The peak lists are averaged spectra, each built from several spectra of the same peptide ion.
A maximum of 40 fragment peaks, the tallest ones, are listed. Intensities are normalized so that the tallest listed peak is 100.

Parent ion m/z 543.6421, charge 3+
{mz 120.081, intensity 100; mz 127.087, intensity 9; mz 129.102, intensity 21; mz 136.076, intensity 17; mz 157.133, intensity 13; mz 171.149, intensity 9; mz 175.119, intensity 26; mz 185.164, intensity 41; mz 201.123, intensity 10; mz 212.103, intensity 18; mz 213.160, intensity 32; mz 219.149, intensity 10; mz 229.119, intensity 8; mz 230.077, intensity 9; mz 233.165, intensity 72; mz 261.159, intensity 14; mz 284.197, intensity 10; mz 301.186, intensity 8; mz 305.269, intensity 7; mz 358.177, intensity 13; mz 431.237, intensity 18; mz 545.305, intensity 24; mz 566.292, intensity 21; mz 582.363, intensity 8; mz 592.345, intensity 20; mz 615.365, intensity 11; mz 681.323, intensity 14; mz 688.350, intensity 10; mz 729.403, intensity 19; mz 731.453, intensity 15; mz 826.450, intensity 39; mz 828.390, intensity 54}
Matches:
#1 VLAITGFTPNALQQR (secure, 99%)
Theoretical neutral mass: 1627.9046 Da | Matched intensity: 48% | Bond coverage: 8 of 14 | Protein match: Uncharacterized HTH-type transcriptional regulator YfhH (yfhH, P37767) | Organism: Escherichia coli
Ions assigned: 175.119 (y1), 431.237 (y3), 615.365 (y5), 729.403 (y6), 826.450 (y7), 566.292 (y10^2+), 213.160 (b2), 284.197 (b3), 185.164 (a2), 212.103 (int. PN), 120.081 (immonium F)

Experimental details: Sample source (organism): Escherichia coli. The data were collected using HCD fragmentation.